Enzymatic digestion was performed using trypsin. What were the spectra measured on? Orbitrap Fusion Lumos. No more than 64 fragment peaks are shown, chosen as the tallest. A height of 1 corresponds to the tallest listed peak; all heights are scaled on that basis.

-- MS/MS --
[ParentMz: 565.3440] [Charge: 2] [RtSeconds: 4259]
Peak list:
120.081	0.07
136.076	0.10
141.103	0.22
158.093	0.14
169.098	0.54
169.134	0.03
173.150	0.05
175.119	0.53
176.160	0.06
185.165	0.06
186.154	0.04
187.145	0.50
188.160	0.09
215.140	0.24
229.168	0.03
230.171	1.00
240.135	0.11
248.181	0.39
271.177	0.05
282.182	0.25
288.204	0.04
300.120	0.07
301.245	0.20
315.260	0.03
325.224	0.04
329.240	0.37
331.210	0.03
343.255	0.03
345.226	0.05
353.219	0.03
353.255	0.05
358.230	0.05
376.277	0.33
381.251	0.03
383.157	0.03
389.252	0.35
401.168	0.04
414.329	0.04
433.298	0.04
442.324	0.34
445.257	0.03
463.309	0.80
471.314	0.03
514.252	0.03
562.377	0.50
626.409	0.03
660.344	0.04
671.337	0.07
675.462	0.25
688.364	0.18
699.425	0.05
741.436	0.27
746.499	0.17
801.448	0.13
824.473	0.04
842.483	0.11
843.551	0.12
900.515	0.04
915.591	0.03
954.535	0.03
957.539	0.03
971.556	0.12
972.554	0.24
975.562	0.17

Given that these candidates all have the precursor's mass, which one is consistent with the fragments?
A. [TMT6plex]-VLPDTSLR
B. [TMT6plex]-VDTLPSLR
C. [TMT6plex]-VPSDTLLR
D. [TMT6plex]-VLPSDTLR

The answer is D, [TMT6plex]-VLPSDTLR.

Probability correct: 99%
Peak assignments: 158.093 -> y1-NH3, 175.119 -> y1, 230.171 -> tag ion, 271.177 -> y2-NH3, 288.204 -> y2, 300.120 -> PSD internal, 301.245 -> a1, 329.240 -> b1, 389.252 -> y3, 401.168 -> PSDT internal, 414.329 -> a2, 442.324 -> b2, 514.252 -> PSDTL internal, 626.409 -> b4, 671.337 -> y6-NH3, 688.364 -> y6, 741.436 -> b5, 801.448 -> y7, 824.473 -> b6-H2O, 842.483 -> b6